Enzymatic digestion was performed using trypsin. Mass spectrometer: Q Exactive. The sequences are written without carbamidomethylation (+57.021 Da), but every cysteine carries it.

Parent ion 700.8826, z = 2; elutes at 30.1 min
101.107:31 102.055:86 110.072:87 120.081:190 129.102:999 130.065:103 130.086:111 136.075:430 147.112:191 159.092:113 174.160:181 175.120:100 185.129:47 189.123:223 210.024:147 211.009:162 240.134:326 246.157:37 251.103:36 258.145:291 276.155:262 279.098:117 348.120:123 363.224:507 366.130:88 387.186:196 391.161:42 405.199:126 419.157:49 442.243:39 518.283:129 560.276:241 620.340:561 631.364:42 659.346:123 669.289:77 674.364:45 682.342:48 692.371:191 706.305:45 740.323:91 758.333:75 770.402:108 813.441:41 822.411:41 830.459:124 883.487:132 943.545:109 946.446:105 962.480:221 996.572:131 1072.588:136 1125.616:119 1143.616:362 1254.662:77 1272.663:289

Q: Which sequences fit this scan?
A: KEAELQALIEEK (near certain, 99%)

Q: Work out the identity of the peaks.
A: 101.107 (a1), 102.055 (Imm-E), 129.102 (y1-H2O), 130.086 (y1-NH3), 147.112 (y1), 240.134 (b2-H2O), 258.145 (b2), 276.155 (y2), 387.186 (y3-H2O), 405.199 (y3), 442.243 (b8++), 518.283 (y4), 631.364 (y5), 682.342 (b6-NH3), 692.371 (p-NH3++), 770.402 (b7), 813.441 (y7-NH3), 830.459 (y7), 883.487 (b8), 943.545 (y8), 996.572 (b9), 1072.588 (y9), 1125.616 (b10), 1143.616 (y10), 1254.662 (b11), 1272.663 (y11)

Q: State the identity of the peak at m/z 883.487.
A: m/z 883.487 represents b8, namely the first 8 residues (KEAELQAL), charge 1+.

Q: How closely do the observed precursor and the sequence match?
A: Error -3.7 ppm vs. calculated m/z 700.8852.